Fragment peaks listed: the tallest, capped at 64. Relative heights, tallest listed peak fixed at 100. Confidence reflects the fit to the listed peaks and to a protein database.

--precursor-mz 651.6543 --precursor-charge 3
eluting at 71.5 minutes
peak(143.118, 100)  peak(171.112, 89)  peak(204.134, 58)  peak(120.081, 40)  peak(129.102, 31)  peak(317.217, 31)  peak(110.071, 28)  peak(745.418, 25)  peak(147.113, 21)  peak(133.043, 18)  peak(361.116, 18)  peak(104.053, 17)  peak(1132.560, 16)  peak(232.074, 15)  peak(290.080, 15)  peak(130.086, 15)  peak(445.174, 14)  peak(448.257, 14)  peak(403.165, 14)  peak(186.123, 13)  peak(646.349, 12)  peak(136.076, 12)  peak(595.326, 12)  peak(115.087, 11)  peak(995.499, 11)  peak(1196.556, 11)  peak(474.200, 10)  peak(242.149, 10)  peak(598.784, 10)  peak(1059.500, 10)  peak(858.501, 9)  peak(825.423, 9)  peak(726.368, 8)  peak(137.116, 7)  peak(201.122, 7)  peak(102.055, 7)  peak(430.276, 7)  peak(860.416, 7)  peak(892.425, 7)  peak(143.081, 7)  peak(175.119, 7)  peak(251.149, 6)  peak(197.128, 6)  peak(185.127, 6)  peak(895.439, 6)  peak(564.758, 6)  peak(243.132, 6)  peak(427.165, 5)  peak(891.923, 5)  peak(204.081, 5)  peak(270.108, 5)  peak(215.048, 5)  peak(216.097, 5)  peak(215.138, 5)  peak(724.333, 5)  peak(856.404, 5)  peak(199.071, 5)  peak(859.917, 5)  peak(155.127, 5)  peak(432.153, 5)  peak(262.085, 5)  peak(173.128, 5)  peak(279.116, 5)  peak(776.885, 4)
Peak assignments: 147.11 y_1 +K | 204.13 y_2 +G | 317.22 y_3 +L | 448.26 y_4 +M | 595.33 y_5 +F | 726.37 y_6 +M | 1059.50 y_9 +SM(ox)V | 1196.56 y_10 +H | 598.78 y_10^2+ | 856.40 y_14^2+ | 891.92 y_15^2+ +A | 171.11 b_2 +VA | 242.15 b_3 +A | 564.76 b_10^2+ | 129.10 y_1-H2O | 130.09 y_1-NH3 | 186.12 y_2-H2O | 995.50 y_9-CH4SO | 1132.56 y_10-CH4SO | 859.92 y_15-CH4SO^2+ | 143.12 a_2 | 115.09 internal-AA-CO | 143.08 internal-AA | 204.08 internal-AC(cam)-CO | 215.14 internal-EL-CO | 232.07 internal-AC(cam) | 243.13 internal-EL | 251.15 internal-LH | 262.09 internal-C(cam)E-CO | 279.12 internal-MF | 290.08 internal-C(cam)E | 361.12 internal-AC(cam)E | 403.17 internal-C(cam)EL | 432.15 internal-AAC(cam)E | 474.20 internal-AC(cam)EL | 102.06 imm(E) | 104.05 imm(M) | 110.07 imm(H) | 120.08 imm(F) | 133.04 imm(C(cam)) | 860.42 y_15-CH4SO^2+ M+1 | 892.43 y_15^2+ M+1
Possible sequences:
#1 VAAC(cam)ELLHSM(ox)VMFMLGK 99%
Modifications: carbamidomethylation on C4 and oxidation on M10 | Chemical formula: C85H141N21O23S4 | Monoisotopic mass: 1951.9392 Da | Bond coverage: 11 of 16 | Source protein: DNA-dependent protein kinase catalytic subunit (PRKDC, P78527) | Location: 928-944 | Species: Homo sapiens

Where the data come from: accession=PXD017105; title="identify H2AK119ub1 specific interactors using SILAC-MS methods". The sample was taken from Homo sapiens. Experimental condition: strain: HEK293T; material: nuclear extract pull-down; extract: mononucleosome pull-down, in-gel digest; bait: H2AK119ub1 mononucleosome and unmodified H2A mononucleosome mixed. Digested with trypsin. Recorded with HCD fragmentation (instrument: Q Exactive).